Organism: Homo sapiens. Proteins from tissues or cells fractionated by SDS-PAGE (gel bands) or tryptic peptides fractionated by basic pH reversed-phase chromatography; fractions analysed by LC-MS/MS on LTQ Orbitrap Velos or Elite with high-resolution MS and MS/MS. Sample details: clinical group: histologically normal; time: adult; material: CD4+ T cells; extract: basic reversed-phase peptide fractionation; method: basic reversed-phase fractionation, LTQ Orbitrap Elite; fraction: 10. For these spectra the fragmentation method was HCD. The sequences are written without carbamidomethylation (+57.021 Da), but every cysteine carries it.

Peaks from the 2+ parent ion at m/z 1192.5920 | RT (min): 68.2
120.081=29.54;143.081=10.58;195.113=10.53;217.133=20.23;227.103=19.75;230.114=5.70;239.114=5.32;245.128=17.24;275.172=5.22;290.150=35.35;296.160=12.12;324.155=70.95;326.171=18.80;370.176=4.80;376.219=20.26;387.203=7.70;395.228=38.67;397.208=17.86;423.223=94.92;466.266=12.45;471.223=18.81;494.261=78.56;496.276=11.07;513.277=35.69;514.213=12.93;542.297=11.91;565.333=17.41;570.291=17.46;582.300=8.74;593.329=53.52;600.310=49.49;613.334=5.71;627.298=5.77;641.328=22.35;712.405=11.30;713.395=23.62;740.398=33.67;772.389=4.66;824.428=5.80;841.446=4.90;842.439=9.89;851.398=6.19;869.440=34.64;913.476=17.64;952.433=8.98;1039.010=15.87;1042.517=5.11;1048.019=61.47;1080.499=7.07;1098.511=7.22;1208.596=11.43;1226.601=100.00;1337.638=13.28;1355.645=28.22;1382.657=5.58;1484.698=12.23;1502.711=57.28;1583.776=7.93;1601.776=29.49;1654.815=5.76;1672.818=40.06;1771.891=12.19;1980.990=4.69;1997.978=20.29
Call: [Carbamyl]-VFPPEVAVFEPSEAEISHTQK - high
Mods: carbamylation on the N-terminus
Calculated mass: 2383.1696 Da
Error: -0.1 ppm
Bond coverage: 17 of 20
What each peak is:
120.081=29.54 [immonium F];143.081=10.58 [b1];195.113=10.53 [int. PP];217.133=20.23 [int. FP-CO];227.103=19.75 [int. PE];230.114=5.70 [int. TQ];239.114=5.32 [int. HT];245.128=17.24 [int. FP];275.172=5.22 [y2];290.150=35.35 [b2];296.160=12.12 [unassigned];324.155=70.95 [int. PPE];326.171=18.80 [int. PEV];370.176=4.80 [unassigned];376.219=20.26 [y3];387.203=7.70 [b3];395.228=38.67 [unassigned];397.208=17.86 [int. PEVA];423.223=94.92 [int. PPEV];466.266=12.45 [unassigned];471.223=18.81 [int. FPPE];494.261=78.56 [int. PPEVA];496.276=11.07 [int. PEVAV];513.277=35.69 [y4];514.213=12.93 [int. PSEAE];542.297=11.91 [unassigned];565.333=17.41 [unassigned];570.291=17.46 [unassigned];582.300=8.74 [y5-H2O];593.329=53.52 [int. PPEVAV];600.310=49.49 [y5];613.334=5.71 [unassigned];627.298=5.77 [int. PSEAEI];641.328=22.35 [unassigned];712.405=11.30 [unassigned];713.395=23.62 [y6];740.398=33.67 [unassigned];772.389=4.66 [unassigned];824.428=5.80 [y7-H2O];841.446=4.90 [unassigned];842.439=9.89 [y7];851.398=6.19 [unassigned];869.440=34.64 [unassigned];913.476=17.64 [y8];952.433=8.98 [unassigned];1039.010=15.87 [y19-H2O^2+];1042.517=5.11 [y9];1048.019=61.47 [y19^2+];1080.499=7.07 [unassigned];1098.511=7.22 [unassigned];1208.596=11.43 [y11-H2O];1226.601=100.00 [y11];1337.638=13.28 [y12-H2O];1355.645=28.22 [y12];1382.657=5.58 [unassigned];1484.698=12.23 [y13-H2O];1502.711=57.28 [y13];1583.776=7.93 [y14-H2O];1601.776=29.49 [y14];1654.815=5.76 [y15-H2O];1672.818=40.06 [y15];1771.891=12.19 [y16];1980.990=4.69 [unassigned];1997.978=20.29 [y18]